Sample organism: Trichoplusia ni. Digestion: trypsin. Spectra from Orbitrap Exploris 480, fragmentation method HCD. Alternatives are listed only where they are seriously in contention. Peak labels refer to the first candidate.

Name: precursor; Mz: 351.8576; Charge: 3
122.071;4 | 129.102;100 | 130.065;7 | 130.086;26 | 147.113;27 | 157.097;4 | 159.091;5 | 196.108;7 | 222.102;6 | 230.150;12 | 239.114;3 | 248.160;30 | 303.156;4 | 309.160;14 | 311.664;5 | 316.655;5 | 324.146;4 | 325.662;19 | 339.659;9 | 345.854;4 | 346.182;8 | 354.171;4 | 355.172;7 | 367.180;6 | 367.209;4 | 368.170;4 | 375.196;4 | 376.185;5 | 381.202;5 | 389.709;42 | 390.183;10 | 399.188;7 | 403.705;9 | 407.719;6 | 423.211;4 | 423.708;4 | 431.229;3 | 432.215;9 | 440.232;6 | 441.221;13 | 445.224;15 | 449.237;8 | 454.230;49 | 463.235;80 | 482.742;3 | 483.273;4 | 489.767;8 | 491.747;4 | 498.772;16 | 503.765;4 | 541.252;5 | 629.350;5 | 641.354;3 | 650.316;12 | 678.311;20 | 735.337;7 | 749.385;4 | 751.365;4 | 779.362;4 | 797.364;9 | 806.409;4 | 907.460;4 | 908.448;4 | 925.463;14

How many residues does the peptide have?
Residue count: 9.

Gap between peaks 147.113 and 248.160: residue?
With a residue mass of 101.048, threonine (T) matches the gap of 101.047.

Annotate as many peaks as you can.
a2 at 129.102 | y1-NH3 at 130.086 | y1 at 147.113 | b2 at 157.097 | imm(W) at 159.091 | y2-H2O at 230.150 | internal-HT at 239.114 | y2 at 248.160 | internal-WH at 324.146 | parent-H2O^3 at 345.854 | parent-NH3^3 at 346.182 | y3-H2O at 367.209 | b7^2 at 403.705 | y6^2 at 407.719 | y7-H2O^2 at 440.232 | b8-H2O^2 at 445.224 | y7^2 at 449.237 | b8^2 at 454.230 | y8-H2O^2 at 489.767 | y8^2 at 498.772 | b7 at 806.409 | b8 at 907.460

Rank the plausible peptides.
{"GVT[-18.0106]SRWHTK": "fairly high, 85%"}

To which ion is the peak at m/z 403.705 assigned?
m/z 403.705 represents b7^2, namely the first 7 residues (GVTSRWH), charge 2+.

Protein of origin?
60S ribosomal protein L3 (LOC113506956, A0A7E5WYP5), residues 230 to 238.

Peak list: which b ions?
b2, b7 and b8.